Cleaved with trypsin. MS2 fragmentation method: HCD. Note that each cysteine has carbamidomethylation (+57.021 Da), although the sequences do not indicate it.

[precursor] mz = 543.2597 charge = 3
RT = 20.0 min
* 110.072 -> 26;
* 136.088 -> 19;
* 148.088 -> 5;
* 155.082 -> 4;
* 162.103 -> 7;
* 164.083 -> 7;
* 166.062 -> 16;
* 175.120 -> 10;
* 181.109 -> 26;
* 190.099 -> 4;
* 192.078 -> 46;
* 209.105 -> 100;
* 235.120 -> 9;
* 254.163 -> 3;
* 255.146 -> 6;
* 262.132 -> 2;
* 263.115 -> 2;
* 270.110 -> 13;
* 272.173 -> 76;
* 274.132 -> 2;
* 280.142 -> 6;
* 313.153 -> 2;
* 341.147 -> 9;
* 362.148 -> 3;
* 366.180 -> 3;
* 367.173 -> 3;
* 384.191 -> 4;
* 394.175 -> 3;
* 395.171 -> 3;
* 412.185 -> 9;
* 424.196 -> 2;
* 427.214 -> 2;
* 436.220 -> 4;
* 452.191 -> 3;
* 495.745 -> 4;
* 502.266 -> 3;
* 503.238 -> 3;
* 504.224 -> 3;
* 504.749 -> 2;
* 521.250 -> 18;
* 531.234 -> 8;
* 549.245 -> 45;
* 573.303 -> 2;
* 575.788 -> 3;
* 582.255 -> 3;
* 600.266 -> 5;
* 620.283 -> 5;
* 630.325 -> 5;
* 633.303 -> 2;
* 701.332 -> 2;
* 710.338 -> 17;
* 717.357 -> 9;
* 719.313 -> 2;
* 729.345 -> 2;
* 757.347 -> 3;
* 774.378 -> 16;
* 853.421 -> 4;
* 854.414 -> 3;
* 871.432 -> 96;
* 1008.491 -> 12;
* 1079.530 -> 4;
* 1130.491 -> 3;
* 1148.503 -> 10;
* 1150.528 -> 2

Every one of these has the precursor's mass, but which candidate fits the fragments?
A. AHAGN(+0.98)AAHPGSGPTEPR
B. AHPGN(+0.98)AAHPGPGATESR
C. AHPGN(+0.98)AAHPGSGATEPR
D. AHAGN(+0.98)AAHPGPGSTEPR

C: AHPGN(+0.98)AAHPGSGATEPR.

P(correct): 99%
Peak annotations: 110.072 -> imm H | 155.082 -> PG internal | 175.120 -> y_1 | 181.109 -> a_2 | 209.105 -> b_2 | 235.120 -> HP internal | 254.163 -> y_2-H2O | 255.146 -> y_2-NH3 | 270.110 -> PGN(+0.98) internal | 272.173 -> y_2 | 280.142 -> AAH internal | 341.147 -> PGN(+0.98)A internal | 384.191 -> y_3-NH3 | 395.171 -> N(+0.98)AAH internal | 412.185 -> PGN(+0.98)AA internal | 427.214 -> y_9-H2O^2+ | 436.220 -> y_9^2+ | 495.745 -> y_10-H2O^2+ | 502.266 -> y_4 | 504.749 -> y_10^2+ | 521.250 -> a_6 | 531.234 -> b_6-H2O | 549.245 -> b_6 | 573.303 -> y_5 | 575.788 -> y_12^2+ | 620.283 -> b_7 | 630.325 -> y_6 | 633.303 -> y_13^2+ | 701.332 -> y_15-H2O^2+ | 710.338 -> y_15^2+ | 717.357 -> y_7 | 729.345 -> a_8 | 757.347 -> b_8 | 774.378 -> y_8 | 853.421 -> y_9-H2O | 854.414 -> y_9-NH3 | 871.432 -> y_9 | 1008.491 -> y_10 | 1079.530 -> y_11